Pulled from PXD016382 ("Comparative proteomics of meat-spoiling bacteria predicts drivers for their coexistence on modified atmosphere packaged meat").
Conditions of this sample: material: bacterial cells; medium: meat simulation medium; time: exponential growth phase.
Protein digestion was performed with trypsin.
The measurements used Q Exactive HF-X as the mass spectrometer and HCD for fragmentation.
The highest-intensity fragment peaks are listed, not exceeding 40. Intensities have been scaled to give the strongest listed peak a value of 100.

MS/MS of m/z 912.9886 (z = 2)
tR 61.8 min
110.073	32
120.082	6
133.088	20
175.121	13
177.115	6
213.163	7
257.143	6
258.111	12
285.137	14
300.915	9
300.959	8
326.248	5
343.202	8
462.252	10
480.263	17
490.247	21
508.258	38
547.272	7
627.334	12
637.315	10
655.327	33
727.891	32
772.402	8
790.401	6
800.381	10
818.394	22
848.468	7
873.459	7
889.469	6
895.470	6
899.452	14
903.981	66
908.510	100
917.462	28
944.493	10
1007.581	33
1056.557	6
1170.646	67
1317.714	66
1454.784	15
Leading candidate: EAGLHFYVPFFQTIR
Confidence: 99%
Competing matches: none found
Error: +14.7 ppm | Share of listed intensity explained: 87% | Protein: SPFH domain-containing protein (C122C_1255, A0A9Q3T0J1) | Location: 26-40 | Protein's organism: Leuconostoc gasicomitatum | Stretches of unproven order: A2-G3, P9-I14
Peak identities: immonium H = 110.073, immonium F = 120.082, y1 = 175.121, internal-HF-CO = 257.143, b3 = 258.111, internal-HF = 285.137, internal-QTI = 343.202, a5 = 480.263, b5-H2O = 490.247, b5 = 508.258, internal-HFYV = 547.272, a6 = 627.334, b6-H2O = 637.315, b6 = 655.327, y11++ = 727.891, a7 = 790.401, b7-H2O = 800.381, b7 = 818.394, y14++ = 848.468, a8 = 889.469, b8-H2O = 899.452, parent-H2O++ = 903.981, y7 = 908.510, b8 = 917.462, y8 = 1007.581, y9 = 1170.646, y10 = 1317.714, y11 = 1454.784